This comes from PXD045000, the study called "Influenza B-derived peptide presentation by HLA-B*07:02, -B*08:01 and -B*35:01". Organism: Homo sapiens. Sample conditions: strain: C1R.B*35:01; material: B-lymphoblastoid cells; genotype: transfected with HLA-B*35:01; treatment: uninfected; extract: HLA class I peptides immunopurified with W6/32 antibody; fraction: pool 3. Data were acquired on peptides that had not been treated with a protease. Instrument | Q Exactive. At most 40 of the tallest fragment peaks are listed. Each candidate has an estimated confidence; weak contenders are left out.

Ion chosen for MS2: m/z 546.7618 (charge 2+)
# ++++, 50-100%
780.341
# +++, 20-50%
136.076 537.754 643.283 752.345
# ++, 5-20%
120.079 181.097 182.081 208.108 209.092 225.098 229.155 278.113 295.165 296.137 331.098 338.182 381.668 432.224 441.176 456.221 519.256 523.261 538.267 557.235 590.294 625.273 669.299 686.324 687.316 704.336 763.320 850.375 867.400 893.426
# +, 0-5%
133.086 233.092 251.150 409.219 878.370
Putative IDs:
  QPYNASHLY 99%
Mods: none; Molecular formula: C50H69N13O15; Calculated monoisotopic mass: 1091.5036 Da; Precursor error: +5.0 ppm; Share of listed intensity explained: 75%; Bonds covered: 7 of 8; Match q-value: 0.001; Measured neutral mass: 1091.509 Da
Fragment ions: y1 = 182.081 | y2 = 295.165 | y3 = 432.224 | y4 = 519.256 | y5 = 590.294 | y6 = 704.336 | y7 = 867.400 | b8++ = 456.221 | y6-H2O = 686.324 | y6-NH3 = 687.316 | y7-NH3 = 850.375 | b2-H2O = 208.108 | b2-NH3 = 209.092 | b5-NH3 = 557.235 | b6-H2O = 643.283 | b7-H2O = 780.341 | b8-H2O = 893.426 | precursor-H2O++ = 537.754 | int SH = 225.098 | int HL = 251.150 | int YN = 278.113 | int ASH = 296.137 | int SHL = 338.182 | int ASHL = 409.219 | immonium Y = 136.076